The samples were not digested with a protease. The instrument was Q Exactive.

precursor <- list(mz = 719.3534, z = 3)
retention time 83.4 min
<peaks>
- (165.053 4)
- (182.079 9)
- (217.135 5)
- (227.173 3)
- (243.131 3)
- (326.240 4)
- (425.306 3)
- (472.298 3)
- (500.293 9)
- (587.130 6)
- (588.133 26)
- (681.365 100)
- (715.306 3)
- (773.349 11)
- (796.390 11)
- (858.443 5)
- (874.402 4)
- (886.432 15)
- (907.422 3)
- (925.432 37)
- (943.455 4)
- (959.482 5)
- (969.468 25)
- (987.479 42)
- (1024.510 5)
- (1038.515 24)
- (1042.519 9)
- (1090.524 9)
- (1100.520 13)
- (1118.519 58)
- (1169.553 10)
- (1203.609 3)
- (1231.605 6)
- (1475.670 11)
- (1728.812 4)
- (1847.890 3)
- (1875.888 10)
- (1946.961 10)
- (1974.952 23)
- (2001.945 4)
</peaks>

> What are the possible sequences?
GPFERADLTMIEDPRFVY - 0.99

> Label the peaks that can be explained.
y5 = 681.365 | b10 = 1118.519 | b9 = 987.479 | y7 = 925.432 | b9-H2O = 969.468 | y8 = 1038.515 | b17 = 1974.952 | b8 = 886.432 | b7 = 773.349 | y6 = 796.390 | b13 = 1475.670 | b16 = 1875.888 | y9 = 1169.553 | a17 = 1946.961 | y1 = 182.079 | a10 = 1090.524 | int PRFV = 500.293 | b11 = 1231.605 | a9 = 959.482 | a8 = 858.443 | y16 = 2001.945 | b15 = 1728.812 | a16 = 1847.890 | a11 = 1203.609 | int IE = 243.131 | y7-H2O = 907.422

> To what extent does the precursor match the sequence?
The calculated m/z equals 719.3542; accordingly, the error equals -1.1 ppm.

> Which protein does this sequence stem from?
Neuropeptide-Like Protein (nssp-17, Q8MPP7), residues 22 to 39.